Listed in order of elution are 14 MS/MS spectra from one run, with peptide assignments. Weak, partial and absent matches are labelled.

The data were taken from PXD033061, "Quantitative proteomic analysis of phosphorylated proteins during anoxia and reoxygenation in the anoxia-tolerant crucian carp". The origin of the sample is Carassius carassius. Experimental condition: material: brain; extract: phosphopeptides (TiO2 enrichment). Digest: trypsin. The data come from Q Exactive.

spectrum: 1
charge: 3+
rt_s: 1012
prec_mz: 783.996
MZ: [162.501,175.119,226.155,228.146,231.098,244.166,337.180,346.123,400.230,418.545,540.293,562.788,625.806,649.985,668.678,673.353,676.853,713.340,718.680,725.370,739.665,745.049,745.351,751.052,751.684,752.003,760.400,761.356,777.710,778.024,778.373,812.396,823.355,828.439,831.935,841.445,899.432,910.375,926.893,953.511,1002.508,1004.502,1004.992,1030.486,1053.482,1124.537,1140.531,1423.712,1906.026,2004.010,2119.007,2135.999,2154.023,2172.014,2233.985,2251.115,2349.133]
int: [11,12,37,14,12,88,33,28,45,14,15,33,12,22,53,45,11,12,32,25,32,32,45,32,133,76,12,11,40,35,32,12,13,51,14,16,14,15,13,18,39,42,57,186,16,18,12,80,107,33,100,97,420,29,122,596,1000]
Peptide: RAPGGPHSGSGS(ph)PSQSGQAS(ph)PQR
Est. probability: 60%
Alternatives: RAPGGPHS(ph)GSGSPSQSGQAS(ph)PQR (15%); RAPGGPHSGS(ph)GSPSQSGQAS(ph)PQR (10%)
Observed mass: 2348.966 Da
Fragment ions for the first candidate: 175.119 y1, 228.146 b2, 337.180 b7²⁺, 400.230 y3, 540.293 y5-H3PO4, 673.353 b7, 725.370 y7-H3PO4, 812.396 y8-H3PO4, 910.375 y8, 926.893 b20-H3PO4²⁺, 1030.486 b12-H3PO4, 1124.537 y11-H3PO4

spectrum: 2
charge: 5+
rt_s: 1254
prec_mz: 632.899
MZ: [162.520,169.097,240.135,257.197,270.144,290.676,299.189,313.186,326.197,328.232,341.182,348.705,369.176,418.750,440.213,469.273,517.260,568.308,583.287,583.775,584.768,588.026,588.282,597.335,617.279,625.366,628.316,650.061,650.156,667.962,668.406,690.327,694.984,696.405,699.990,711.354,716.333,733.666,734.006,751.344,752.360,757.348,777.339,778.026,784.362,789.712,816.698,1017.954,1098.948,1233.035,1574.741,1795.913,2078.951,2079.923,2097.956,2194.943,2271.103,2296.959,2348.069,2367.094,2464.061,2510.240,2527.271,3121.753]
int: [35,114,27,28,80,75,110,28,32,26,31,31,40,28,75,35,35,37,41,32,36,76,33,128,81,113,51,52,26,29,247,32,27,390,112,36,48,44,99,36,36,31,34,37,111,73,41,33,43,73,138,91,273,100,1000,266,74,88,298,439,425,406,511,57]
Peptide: KKPDGVAPATPNTEHAGQPGDRGSVS(ph)SYEK
Est. probability: 35%
Alternatives: KKPDGVAPATPNTEHAGQPGDRGSVSS(ph)YEK (30%); KKPDGVAPATPNTEHAGQPGDRGS(ph)VSSYEK (20%)
Observed mass: 3159.459 Da
Fragment ions for the first candidate: 240.135 int(APA), 257.197 b2, 270.144 int(PAT), 313.186 b6²⁺, 341.182 int(KPD), 348.705 b7²⁺, 369.176 int(PDGV), 440.213 int(PDGVA), 469.273 b4, 583.775 y11-H3PO4²⁺, 625.366 b6, 668.406 a7, 690.327 b21³⁺, 696.405 b7, 1233.035 y23²⁺, 2097.956 y20-H3PO4, 2296.959 y21, 2367.094 y23-H3PO4

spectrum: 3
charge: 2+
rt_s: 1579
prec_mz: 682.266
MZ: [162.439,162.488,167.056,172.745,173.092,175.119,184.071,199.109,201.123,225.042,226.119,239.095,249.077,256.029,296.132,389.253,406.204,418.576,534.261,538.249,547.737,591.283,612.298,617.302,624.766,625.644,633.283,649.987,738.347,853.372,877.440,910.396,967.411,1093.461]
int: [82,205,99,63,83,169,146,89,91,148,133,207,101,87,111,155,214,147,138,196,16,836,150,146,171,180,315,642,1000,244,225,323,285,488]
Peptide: TAS(ph)GGGDFGGAGSSR
Est. probability: 99%
Alternatives: -
Monoisotopic mass: 1362.5201 Da
Share of listed intensity explained: 53%
Bond coverage: 9 of 14
Observed mass: 1362.517 Da
Fragment ions: 173.092 b2, 175.119 y1, 406.204 y4, 534.261 y6, 591.283 y7, 633.283 parent-H3PO4²⁺, 738.347 y8, 853.372 y9, 910.396 y10, 967.411 y11, 1093.461 y13-H3PO4

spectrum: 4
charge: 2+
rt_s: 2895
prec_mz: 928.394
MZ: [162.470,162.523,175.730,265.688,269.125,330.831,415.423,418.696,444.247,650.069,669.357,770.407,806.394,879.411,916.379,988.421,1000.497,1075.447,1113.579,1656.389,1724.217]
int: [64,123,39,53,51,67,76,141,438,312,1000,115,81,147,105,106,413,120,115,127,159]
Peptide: TAS(ph)QDC(cam)IETTPGAPEAK
Est. probability: 55%
Alternatives: T(ph)ASQDC(cam)IETTPGAPEAK (35%)
Observed mass: 1854.773 Da
Fragment ions for the first candidate: 444.247 y4, 669.357 y7, 770.407 y8, 879.411 parent-H3PO4²⁺, 1000.497 y10, 1113.579 y11

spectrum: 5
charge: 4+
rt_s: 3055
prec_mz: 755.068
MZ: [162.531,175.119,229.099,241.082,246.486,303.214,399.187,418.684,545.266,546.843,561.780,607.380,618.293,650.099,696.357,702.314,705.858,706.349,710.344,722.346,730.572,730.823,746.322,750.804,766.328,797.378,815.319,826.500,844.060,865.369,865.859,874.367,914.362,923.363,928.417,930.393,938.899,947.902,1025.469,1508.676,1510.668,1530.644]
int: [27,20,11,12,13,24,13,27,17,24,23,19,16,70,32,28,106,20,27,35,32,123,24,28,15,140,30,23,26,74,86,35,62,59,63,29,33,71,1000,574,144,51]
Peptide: KGGKPGSANYES(ph)DEEESFPMSYDEKR
Est. probability: 65%
Alternatives: KGGKPGS(ph)ANYESDEEESFPMSYDEKR (20%)
Observed mass: 3016.243 Da
Fragment ions for the first candidate: 175.119 y1, 229.099 int(PM), 303.214 y2, 399.187 y6²⁺, 545.266 b11²⁺, 710.344 y5, 730.572 parent-H3PO4⁴⁺, 750.804 b14²⁺, 766.328 b15-H3PO4²⁺, 797.378 y6, 815.319 b15²⁺, 874.367 b17-H3PO4²⁺, 914.362 b17-H2O²⁺, 923.363 b17²⁺, 928.417 y7, 947.902 b18-H3PO4²⁺, 1025.469 y8

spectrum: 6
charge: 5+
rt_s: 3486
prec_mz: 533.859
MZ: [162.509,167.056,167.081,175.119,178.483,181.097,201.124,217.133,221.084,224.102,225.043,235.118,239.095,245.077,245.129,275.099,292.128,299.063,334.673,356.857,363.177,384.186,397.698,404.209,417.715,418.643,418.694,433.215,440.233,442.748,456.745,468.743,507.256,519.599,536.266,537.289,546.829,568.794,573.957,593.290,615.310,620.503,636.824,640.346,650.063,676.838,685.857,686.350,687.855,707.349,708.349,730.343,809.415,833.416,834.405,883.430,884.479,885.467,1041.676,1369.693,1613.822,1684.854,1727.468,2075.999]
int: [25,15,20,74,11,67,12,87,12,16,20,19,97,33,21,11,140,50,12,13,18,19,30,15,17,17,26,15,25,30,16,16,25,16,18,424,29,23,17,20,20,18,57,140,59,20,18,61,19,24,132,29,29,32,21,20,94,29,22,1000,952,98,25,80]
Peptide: YQLPS(ph)PGSAAPFPHNHPLHPGAHR
Est. probability: 75%
Alternatives: YQLPSPGS(ph)AAPFPHNHPLHPGAHR (15%)
Observed mass: 2664.259 Da
Fragment ions for the first candidate: 175.119 y1, 217.133 int(PF-CO), 235.118 int(PH), 245.129 int(PF), 275.099 b2-NH3, 292.128 b2, 363.177 int(HPGA), 384.186 int(PGSAA), 440.233 y4, 442.748 y8²⁺, 537.289 y5, 636.824 y11²⁺, 676.838 y12-NH3²⁺, 730.343 int(PFPHNH), 834.405 y15-NH3²⁺, 883.430 b9-H3PO4, 884.479 y8, 1369.693 y12, 1613.822 y14, 1684.854 y15

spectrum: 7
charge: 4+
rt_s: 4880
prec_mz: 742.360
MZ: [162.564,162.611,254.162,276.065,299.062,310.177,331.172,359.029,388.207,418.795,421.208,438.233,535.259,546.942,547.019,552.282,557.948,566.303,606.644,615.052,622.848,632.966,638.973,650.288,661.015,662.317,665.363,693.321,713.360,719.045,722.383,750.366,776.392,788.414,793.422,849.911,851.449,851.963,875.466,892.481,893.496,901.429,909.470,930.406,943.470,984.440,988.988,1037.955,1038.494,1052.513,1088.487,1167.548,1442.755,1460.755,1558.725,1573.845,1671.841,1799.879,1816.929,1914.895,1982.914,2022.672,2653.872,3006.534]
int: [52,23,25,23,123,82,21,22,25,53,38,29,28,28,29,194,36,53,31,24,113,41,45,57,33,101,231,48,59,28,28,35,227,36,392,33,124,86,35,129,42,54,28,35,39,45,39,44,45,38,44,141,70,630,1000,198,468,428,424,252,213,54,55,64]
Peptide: RPTVES(ph)HRVSITDLQDC(cam)VQLNQYK
Est. probability: 35%
Alternatives: RPT(ph)VESHRVSITDLQDC(cam)VQLNQYK (30%); RPTVESHRVS(ph)ITDLQDC(cam)VQLNQYK (30%)
Observed mass: 2965.411 Da
Fragment ions for the first candidate: 254.162 b2, 276.065 int(DC(cam)), 310.177 y2, 421.208 y3-NH3, 438.233 y3, 535.259 y4-NH3, 552.282 y4, 557.948 b14³⁺, 566.303 b5-NH3, 622.848 b11-H3PO4²⁺, 638.973 b16³⁺, 665.363 y5, 713.360 b12-H2O²⁺, 776.392 y6-NH3, 793.422 y6, 851.449 b15-H3PO4²⁺, 875.466 y7-NH3, 892.481 y7, 988.988 b17-H3PO4²⁺, 1037.955 b17²⁺, 1052.513 y8, 1167.548 y9, 1460.755 b13-H3PO4, 1558.725 b13, 1573.845 b14-H3PO4, 1671.841 b14, 1799.879 b15, 1816.929 b16-H3PO4, 1914.895 b16

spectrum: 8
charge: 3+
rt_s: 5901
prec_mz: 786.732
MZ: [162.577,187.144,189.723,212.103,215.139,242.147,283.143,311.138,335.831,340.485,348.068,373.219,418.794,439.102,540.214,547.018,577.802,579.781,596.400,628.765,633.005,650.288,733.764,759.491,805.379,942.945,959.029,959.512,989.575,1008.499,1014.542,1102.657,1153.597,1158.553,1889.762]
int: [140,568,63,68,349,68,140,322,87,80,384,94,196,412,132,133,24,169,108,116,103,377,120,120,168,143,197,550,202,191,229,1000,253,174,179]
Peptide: TLEPVRPPVIPNDYVQS(ph)PTR
Est. probability: 90%
Alternatives: -
Monoisotopic mass: 2357.1781 Da
Share of listed intensity explained: 39%
Bond coverage: 5 of 19
Observed mass: 2357.174 Da
Fragment ions: 187.144 a2, 215.139 b2, 373.219 y3, 540.214 y4, 579.781 y10-H3PO4²⁺, 628.765 y10²⁺, 959.029 y17-H3PO4²⁺, 989.575 b9, 1102.657 b10, 1158.553 y10-H3PO4

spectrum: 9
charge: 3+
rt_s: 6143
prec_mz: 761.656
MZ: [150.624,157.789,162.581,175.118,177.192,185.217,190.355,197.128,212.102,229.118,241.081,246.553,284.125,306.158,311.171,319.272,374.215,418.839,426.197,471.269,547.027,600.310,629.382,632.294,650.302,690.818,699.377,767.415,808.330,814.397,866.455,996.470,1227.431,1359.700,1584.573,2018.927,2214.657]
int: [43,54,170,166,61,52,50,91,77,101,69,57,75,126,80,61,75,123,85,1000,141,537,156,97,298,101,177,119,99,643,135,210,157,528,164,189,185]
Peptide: IT(ph)LEDDSDEEELDVEPAQR
Est. probability: 55%
Alternatives: ITLEDDS(ph)DEEELDVEPAQR (35%)
Observed mass: 2281.946 Da
Fragment ions for the first candidate: 175.118 y1, 197.128 b2-H3PO4, 229.118 int(LD), 374.215 y3, 426.197 int(EPAQ), 471.269 y4, 600.310 y5, 699.377 y6, 814.397 y7, 1227.431 b10, 1584.573 b13

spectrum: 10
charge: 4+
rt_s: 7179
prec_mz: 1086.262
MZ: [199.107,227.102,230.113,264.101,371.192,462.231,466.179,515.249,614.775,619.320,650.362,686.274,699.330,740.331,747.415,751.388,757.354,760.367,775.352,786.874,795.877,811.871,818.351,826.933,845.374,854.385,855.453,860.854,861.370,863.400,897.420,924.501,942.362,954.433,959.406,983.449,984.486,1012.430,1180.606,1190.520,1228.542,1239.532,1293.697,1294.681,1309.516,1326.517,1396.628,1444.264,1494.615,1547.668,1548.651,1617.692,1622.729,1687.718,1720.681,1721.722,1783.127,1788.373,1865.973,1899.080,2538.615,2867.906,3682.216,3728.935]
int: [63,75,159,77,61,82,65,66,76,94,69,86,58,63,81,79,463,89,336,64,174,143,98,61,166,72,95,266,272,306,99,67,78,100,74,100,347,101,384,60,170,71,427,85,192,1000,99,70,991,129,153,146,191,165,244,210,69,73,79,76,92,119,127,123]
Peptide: AAEVVKQEEPVITQETLPAVTQMEPEPAPTADS(ph)PTDESAR
Est. probability: 85%
Alternatives: -
Monoisotopic mass: 4341.0247 Da
Share of listed intensity explained: 60%
Bond coverage: 13 of 39
Observed mass: 4341.019 Da
Fragment ions: 199.107 int(PT), 227.102 int(EP), 230.113 int(TQ), 371.192 b4, 462.231 y4, 614.775 y12-H3PO4²⁺, 757.354 y7-H2O, 775.352 y7, 811.871 y16-H3PO4²⁺, 855.453 b8, 860.854 y16²⁺, 924.501 b17-H2O²⁺, 942.362 y8, 959.406 y9-H3PO4, 984.486 b9, 1180.606 b11, 1190.520 y22²⁺, 1228.542 y12-H3PO4, 1293.697 b12, 1309.516 y12-NH3, 1326.517 y12, 1396.628 y14-H3PO4, 1494.615 y14, 1622.729 y16-H3PO4, 1720.681 y16, 1865.973 b17

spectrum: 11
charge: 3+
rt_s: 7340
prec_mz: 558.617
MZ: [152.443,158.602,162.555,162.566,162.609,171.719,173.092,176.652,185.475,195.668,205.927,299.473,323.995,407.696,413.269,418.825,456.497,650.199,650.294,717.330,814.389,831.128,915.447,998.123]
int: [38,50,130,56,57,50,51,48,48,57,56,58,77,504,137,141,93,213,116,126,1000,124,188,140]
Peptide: TAATGLLMTPY(ph)VVTR
Est. probability: 85%
Alternatives: -
Monoisotopic mass: 1672.8259 Da
Share of listed intensity explained: 53%
Bond coverage: 4 of 14
Observed mass: 1672.829 Da
Fragment ions: 173.092 b2, 407.696 y6²⁺, 717.330 y5, 814.389 y6, 915.447 y7

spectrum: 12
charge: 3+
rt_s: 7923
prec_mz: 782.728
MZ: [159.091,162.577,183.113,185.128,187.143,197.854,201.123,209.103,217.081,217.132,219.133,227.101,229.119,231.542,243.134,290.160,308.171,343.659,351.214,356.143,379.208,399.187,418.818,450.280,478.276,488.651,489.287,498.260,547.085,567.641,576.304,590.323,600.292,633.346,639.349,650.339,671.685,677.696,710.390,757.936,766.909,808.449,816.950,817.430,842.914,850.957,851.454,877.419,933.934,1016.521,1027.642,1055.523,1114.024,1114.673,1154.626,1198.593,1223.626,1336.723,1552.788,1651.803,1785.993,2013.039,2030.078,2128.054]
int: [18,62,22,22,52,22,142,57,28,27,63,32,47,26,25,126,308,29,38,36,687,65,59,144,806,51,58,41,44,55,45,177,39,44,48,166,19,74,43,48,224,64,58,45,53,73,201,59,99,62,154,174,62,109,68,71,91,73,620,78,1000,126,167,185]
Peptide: AVHAVPFVRPGVGMNVS(ph)LTDLS
Est. probability: 80%
Alternatives: AVHAVPFVRPGVGMNVSLT(ph)DLS (10%)
Observed mass: 2345.162 Da
Fragment ions for the first candidate: 201.123 y2-H2O, 209.103 int(HA), 217.081 int(TD), 219.133 y2, 229.119 int(DL), 290.160 b3-H2O, 308.171 b3, 351.214 a4, 379.208 b4, 450.280 a5, 478.276 b5, 489.287 b9²⁺, 766.909 b15²⁺, 850.957 b17-H3PO4²⁺, 877.419 y16-H2O²⁺, 1055.523 b20-H2O²⁺, 2128.054 b20

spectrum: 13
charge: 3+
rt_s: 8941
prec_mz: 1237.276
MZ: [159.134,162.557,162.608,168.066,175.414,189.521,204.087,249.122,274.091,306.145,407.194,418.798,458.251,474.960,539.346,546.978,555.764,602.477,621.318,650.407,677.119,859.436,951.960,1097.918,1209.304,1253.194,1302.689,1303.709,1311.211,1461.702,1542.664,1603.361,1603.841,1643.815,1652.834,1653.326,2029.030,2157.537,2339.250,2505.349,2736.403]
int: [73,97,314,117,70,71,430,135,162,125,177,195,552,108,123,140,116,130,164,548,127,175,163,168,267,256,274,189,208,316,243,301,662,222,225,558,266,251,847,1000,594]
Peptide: SAFTPATLSGSSPS(ph)PVLGQGEKVEGLQAQALYPWR
Est. probability: 35%
Alternatives: SAFTPATLSGSS(ph)PSPVLGQGEKVEGLQAQALYPWR (15%)
Observed mass: 3708.806 Da
Fragment ions for the first candidate: 306.145 b3, 407.194 b4, 458.251 y3, 621.318 y4, 1302.689 y11, 1643.815 y31-NH3²⁺, 2339.250 y21, 2505.349 y23-H3PO4, 2736.403 y26-H3PO4

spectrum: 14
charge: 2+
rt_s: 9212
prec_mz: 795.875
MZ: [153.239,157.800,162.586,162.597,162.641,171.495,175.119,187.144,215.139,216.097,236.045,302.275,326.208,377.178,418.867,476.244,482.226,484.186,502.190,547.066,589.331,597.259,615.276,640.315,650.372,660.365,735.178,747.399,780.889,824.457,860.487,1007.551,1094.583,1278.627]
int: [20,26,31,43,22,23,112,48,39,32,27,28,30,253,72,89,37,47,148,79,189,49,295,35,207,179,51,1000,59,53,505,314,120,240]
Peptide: ITS(ph)DSFISALVSDR
Est. probability: 98%
Alternatives: -
Monoisotopic mass: 1589.7338 Da
Share of listed intensity explained: 69%
Bond coverage: 10 of 13
Observed mass: 1589.735 Da
Fragment ions: 175.119 y1, 187.144 a2, 215.139 b2, 377.178 y3, 476.244 y4, 589.331 y5, 660.365 y6, 747.399 y7, 860.487 y8, 1007.551 y9, 1094.583 y10, 1278.627 y12-H3PO4